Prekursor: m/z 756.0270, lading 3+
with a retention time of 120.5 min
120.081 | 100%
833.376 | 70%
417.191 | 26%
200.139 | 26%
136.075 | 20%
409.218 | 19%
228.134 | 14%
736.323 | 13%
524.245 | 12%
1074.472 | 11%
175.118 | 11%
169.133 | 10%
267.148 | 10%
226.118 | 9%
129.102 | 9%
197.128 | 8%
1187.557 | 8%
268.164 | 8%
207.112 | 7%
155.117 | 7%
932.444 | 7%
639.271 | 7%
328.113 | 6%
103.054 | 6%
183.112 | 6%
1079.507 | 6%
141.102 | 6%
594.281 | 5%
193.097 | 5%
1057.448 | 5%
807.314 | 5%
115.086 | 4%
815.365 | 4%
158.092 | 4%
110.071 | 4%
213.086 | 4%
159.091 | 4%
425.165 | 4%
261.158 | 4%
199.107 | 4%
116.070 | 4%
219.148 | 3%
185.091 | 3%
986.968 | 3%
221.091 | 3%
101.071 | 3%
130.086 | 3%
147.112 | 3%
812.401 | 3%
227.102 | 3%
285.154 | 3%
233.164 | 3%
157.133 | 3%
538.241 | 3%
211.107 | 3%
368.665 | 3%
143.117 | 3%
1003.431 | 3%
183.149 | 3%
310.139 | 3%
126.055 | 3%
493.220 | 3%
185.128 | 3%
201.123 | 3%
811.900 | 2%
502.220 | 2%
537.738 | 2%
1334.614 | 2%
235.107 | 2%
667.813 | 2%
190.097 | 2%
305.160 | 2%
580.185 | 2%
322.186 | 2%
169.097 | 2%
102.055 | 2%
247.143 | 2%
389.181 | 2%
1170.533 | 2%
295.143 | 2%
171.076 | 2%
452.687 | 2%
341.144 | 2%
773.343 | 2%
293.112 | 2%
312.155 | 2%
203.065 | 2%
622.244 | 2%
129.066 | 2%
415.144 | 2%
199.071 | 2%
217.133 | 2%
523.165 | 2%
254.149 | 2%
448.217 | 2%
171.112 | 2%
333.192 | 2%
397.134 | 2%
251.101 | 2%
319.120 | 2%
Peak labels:
102.055	E immonium
120.081	F immonium
136.075	Y immonium
143.117	int IG-CO
157.133	int AI-CO
158.092	y1-NH3+
169.133	int PV-CO
171.112	int IG
175.118	y1+
185.091	int DP-CO
185.128	int AI
193.097	int GY-CO
197.128	int PV
200.139	a2+
203.065	int DS
207.112	int SF-CO
211.107	b2-NH3+
213.086	int DP
219.148	int FV-CO
221.091	int GY
228.134	b2+
233.164	int IF-CO
235.107	int SF
247.143	int FV
261.158	int IF
268.164	int PVA
285.154	b3+
293.112	int YE
305.160	y2-NH3+
310.139	int PPD
312.155	int DPV
322.186	y2+
328.113	int DDP
368.665	y6++
409.218	y3+
415.144	int PDDS
417.191	y7++
425.165	int PPDD
448.217	b4+
523.165	int YEDD
524.245	y4+
622.244	y5-NH3+
639.271	y5+
736.323	y6+
807.314	b7+
815.365	y7-H2O+
833.376	y7+
932.444	y8+
1003.431	b9+
1057.448	b10-NH3+
1074.472	b10+
1079.507	y9+
1170.533	b11-NH3+
1187.557	b11+
1334.614	b12+
Sequence: NIGYEDDPVAIFVPPDDSFR
Posterior probability: 99%
Molecular formula: C103H148N24O34; Calculated monoisotopic mass: 2265.0590 Da; Intensity explained: 76%; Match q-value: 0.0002; Neutral mass: 2265.059 Da

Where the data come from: The sample was obtained from Brugia malayi. Recorded for this sample: material: microfilariae; time: microfilariae; treatment: PNGase F deglycosylation in 18O water; extract: total tryptic peptides (no enrichment). Proteins were subjected to digestion with trypsin. Precursors were fragmented using HCD; instrument: Q Exactive.